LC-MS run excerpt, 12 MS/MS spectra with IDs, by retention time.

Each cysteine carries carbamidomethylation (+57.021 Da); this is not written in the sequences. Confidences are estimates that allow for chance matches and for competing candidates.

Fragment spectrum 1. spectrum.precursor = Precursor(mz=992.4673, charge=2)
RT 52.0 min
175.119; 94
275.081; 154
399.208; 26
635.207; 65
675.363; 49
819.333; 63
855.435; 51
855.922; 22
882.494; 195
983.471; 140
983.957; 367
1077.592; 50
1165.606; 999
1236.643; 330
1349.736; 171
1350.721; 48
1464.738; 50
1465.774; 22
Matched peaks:
  175.119 y1 +R
  399.208 y3 +SH
  882.494 y7
  1165.606 y10 +PAD
  1236.643 y11 +A
  1349.736 y12 +L
  675.363 y12^2
  1464.738 y13 +D
  855.435 y16^2 +SSA
  275.081 b2 +NC
  635.207 b6
  819.333 b8 +LA
  983.471 precursor-18^2
  983.957 precursor-17^2
Likeliest peptide: NCSSADLAPADKNQLSHR
Estimated probability: 90%
Mods: only the fixed ones
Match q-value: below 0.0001
Residues the ladder does not order: N1-C2, S3-A5, P9-D11, K12-L15, S16-H17

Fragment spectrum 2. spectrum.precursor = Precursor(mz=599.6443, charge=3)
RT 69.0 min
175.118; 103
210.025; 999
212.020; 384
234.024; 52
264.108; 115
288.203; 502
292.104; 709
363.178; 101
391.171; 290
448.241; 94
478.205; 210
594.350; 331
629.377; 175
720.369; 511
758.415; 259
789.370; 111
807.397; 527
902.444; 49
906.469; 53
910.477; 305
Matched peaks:
  175.118 y1 +R
  288.203 y2 +L
  629.377 y6
  758.415 y7 +E
  448.241 y8^2 +H
  789.370 b7
  902.444 b8 +I
  292.104 b3-18
Likeliest peptide: GHDRPPEIHEAVGNLR
Estimated probability: 90%
Mods: none
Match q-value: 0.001
Residues the ladder does not order: G1-E7, A11-N14

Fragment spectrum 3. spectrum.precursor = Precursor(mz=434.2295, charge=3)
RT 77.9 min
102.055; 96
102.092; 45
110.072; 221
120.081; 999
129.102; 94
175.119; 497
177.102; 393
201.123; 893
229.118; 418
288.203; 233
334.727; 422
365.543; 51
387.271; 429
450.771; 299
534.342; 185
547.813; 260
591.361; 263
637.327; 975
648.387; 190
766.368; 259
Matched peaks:
  175.119 y1 +R
  288.203 y2 +L
  387.271 y3 +V
  534.342 y4 +F
  591.361 y5 +G
  648.387 y6 +G
  110.072 imm(H)
  120.081 imm(F)
Likeliest peptide: SSHVNQGGFVLR
Estimated probability: 99%
Mods: none
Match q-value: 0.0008
Residues the ladder does not order: S1-Q6

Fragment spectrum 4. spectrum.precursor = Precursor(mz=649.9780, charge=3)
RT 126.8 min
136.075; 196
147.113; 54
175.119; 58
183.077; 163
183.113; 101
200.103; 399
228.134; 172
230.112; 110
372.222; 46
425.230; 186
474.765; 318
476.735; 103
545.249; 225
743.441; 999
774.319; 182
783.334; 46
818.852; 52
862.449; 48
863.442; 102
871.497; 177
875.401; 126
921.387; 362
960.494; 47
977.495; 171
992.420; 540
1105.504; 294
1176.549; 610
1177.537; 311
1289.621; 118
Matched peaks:
  147.113 y1 +K
  545.249 y4 +HCT
  774.319 y6 +ND
  921.387 y7 +F
  992.420 y8 +A
  1105.504 y9 +L
  1176.549 y10 +A
  1289.621 y11 +I
  228.134 b2 +IN
  230.112 int. TQ
Likeliest peptide: INDSTQIALAFNDHCTK
Estimated probability: 99%
Mods: only the fixed ones
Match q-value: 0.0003
Residues the ladder does not order: I1-N2, D3-Q6, N12-D13, H14-T16

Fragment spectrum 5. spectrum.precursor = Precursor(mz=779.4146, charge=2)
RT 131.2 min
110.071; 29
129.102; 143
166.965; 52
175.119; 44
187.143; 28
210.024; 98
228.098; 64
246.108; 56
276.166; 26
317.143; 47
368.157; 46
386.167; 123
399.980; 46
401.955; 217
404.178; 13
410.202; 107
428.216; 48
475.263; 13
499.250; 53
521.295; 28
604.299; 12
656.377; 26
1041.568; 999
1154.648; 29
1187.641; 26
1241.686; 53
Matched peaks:
  175.119 y1 +R
  276.166 y2 +T
  475.263 y4 +AQ
  604.299 y5 +E
  1041.568 y9
  1154.648 y10 +I
  1241.686 y11 +S
  246.108 b3 +SSA
  317.143 b4 +A
  404.178 b5 +S
  228.098 b3-18
  386.167 b5-18
  499.250 b6-18
  428.216 int. NIEA
Likeliest peptide: SSAASIPLNIEAQTR
Estimated probability: 99%
Mods: none
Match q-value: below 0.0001
Residues the ladder does not order: S1-A3, P7-I10, A12-Q13

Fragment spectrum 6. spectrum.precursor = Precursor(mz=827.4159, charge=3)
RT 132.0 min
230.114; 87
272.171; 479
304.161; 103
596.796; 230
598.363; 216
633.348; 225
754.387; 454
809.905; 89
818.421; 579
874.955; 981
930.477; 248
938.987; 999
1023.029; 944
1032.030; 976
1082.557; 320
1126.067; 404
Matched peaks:
  754.387 y13^2
  818.421 y14^2 +Q
  874.955 y15^2 +L
  938.987 y16^2 +Q
  1032.030 y17^2 +W
  1082.557 y18^2 +T
  1126.067 y19^2 +S
  230.114 b3 +SAA
  930.477 y16-17^2
  1023.029 y17-18^2
  809.905 b15-18^2
Likeliest peptide: SAASTWQLQGEQLVHDQNGVRR
Estimated probability: 90%
Mods: none
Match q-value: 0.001
Residues the ladder does not order: S1-A3, G10-R22

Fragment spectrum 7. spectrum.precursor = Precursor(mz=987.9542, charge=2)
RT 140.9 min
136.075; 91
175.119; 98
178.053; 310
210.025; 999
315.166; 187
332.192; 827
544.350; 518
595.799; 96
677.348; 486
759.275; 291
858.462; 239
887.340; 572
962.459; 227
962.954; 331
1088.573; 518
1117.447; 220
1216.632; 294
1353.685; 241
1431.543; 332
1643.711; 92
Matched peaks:
  332.192 y3 +NAK
  544.350 y5 +LV
  858.462 y9
  1088.573 y11 +VM
  1216.632 y12 +Q
  1353.685 y13 +H
  677.348 y13^2
  759.275 b6
  887.340 b7 +Q
  1117.447 b9 +VM
  1431.543 b13
  1643.711 b15 +LV
  315.166 y3-17
Likeliest peptide: MEETMHQVMGAADLVNAK
Estimated probability: 90%
Mods: none
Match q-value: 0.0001
Residues the ladder does not order: M1-M5, V8-M9, G10-D13, L14-V15, N16-K18

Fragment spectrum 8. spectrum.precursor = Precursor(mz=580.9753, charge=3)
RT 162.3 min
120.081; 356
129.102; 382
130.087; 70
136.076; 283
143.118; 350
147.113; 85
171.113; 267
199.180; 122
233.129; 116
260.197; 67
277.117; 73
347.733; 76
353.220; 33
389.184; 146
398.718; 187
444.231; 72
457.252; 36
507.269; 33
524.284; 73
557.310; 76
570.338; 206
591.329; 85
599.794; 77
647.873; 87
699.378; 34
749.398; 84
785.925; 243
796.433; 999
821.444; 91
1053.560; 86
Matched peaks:
  457.252 y4
  570.338 y5 +L
  699.378 y6 +E
  796.433 y7 +P
  398.718 y7^2
  444.231 b4
  557.310 b5 +I
  199.180 a2
  143.118 int. LG-28
  171.113 int. LG
  389.184 int. PYQ
  136.076 imm(Y)
Likeliest peptide: LLGCIPYQPELNAPR
Estimated probability: 90%
Mods: only the fixed ones
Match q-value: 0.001
Residues the ladder does not order: L1-C4, P6-Q8, N12-R15

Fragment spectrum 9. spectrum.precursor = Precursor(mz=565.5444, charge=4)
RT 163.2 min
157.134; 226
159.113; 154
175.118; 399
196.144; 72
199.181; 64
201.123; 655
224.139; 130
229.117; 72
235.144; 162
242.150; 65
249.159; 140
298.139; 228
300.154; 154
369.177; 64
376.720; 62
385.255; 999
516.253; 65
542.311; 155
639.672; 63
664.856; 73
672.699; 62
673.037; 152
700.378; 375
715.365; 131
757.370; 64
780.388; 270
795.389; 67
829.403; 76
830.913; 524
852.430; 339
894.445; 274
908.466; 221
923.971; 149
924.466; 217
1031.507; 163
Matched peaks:
  175.118 y1 +R
  385.255 y3 +PL
  757.370 y7
  894.445 y8 +H
  1031.507 y9 +H
  516.253 y9^2
  664.856 y12^2 +ALL
  780.388 y14^2 +CA
  830.913 y15^2 +T
  923.971 y17^2 +SV
  300.154 b3 +IAD
  700.378 b7
  157.134 a2
  201.123 int. LS
  229.117 int. DL
  924.466 y17^2+i
Likeliest peptide: IADLSVTCAALLHHAEGDPLR
Estimated probability: 99%
Mods: only the fixed ones
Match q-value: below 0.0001
Residues the ladder does not order: I1-D3, S5-V6, C8-A9, A10-L12, A15-D18, P19-L20

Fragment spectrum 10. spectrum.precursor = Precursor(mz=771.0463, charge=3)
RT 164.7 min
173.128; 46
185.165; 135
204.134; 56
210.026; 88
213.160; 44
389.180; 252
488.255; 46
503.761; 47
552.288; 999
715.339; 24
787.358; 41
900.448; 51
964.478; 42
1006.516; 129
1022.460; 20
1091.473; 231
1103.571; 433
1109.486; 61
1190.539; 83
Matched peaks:
  204.134 y2 +GK
  1006.516 y9
  503.761 y9^2
  1103.571 y10 +P
  715.339 b6
  1022.460 b9 +SGY
  1109.486 b10 +S
  1091.473 b10-18
  1190.539 b11-18
Likeliest peptide: VDSHLYSGYSVPPNYDSLIGK
Estimated probability: 90%
Mods: none
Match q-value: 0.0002
Residues the ladder does not order: V1-Y6, S7-Y9, P13-I19, G20-K21

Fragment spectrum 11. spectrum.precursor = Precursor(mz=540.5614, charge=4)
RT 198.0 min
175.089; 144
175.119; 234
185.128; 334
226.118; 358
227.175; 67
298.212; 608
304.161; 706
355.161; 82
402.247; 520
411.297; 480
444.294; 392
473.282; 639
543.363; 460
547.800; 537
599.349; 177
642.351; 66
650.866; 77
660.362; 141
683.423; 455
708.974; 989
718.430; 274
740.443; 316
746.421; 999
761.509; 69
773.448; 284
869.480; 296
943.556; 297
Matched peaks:
  175.119 y1 +R
  304.161 y2 +E
  660.362 y5 +LKD
  773.448 y6 +L
  943.556 y8 +GI
  650.866 y12^2
  599.349 b5
  746.421 b6 +F
  642.351 y5-18
Likeliest peptide: IRELSFLNSGVGILLKDER
Estimated probability: 90%
Mods: none
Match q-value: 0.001
Residues the ladder does not order: I1-S5, N8-V11, G12-I13, L15-D17

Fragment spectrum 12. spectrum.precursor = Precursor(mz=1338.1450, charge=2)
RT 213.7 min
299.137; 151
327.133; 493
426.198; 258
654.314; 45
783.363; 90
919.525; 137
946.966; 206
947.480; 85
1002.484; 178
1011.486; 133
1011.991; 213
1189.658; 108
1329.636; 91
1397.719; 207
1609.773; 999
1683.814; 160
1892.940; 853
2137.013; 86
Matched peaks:
  919.525 y7
  1397.719 y11
  1609.773 y13 +PD
  1892.940 y16 +PSV
  946.966 y16^2
  1011.486 y17^2 +E
  2137.013 y18 +D
  327.133 b2 +YY
  426.198 b3 +V
  654.314 b5 +LD
  783.363 b6 +E
  1002.484 y17-18^2
  299.137 a2
  1329.636 precursor-17^2
  1011.991 y17^2+i
Likeliest peptide: YYVLDEPSVPDAEYDRLFNELK
Estimated probability: 90%
Mods: none
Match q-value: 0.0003
Residues the ladder does not order: P7-V9, P10-D11, A12-D15, R16-K22

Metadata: Derived from Pseudomonas putida KT2440. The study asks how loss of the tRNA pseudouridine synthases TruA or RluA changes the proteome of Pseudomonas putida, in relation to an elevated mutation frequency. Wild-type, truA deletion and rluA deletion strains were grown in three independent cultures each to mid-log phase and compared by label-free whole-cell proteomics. Conditions of this sample: strain: PaW85 (KT2440 isogenic); material: whole cells; genotype: rluA deletion; medium: M9 glucose + casamino acids; time: mid-log phase. Proteins were cut into peptides with trypsin. MS used: LTQ Orbitrap XL.